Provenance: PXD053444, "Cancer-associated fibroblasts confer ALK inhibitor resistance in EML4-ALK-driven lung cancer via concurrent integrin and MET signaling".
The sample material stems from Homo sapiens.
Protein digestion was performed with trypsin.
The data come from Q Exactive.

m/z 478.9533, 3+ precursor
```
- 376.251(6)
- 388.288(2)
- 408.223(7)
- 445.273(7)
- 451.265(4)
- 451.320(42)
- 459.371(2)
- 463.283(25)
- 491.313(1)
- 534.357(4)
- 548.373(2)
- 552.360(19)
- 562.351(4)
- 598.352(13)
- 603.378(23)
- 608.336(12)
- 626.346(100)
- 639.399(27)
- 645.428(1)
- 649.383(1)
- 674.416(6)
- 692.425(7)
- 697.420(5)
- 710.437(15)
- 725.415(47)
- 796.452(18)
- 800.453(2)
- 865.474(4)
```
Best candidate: [TMTpro]-ASYVASTK[TMTpro] (near certain)
PTMs: a TMTpro tag on the N-terminus and a TMTpro tag on K8; Molecular formula: C52[13C]14H109N11[15N]4O19; Theoretical neutral mass: 1433.8375 Da; Share of listed intensity explained: 82%; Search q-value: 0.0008; Order not fixed by the main ion series: S6-T7
Ion assignments: 626.346 b3; 725.415 b4; 451.320 y1; 639.399 y3; 463.283 b2; 796.452 b5; 710.437 y4; 598.352 a3; 608.336 b3-H2O; 445.273 b2-H2O; 692.425 y4-H2O; 376.251 b1; 697.420 a4; 534.357 y2-H2O; 865.474 b6-H2O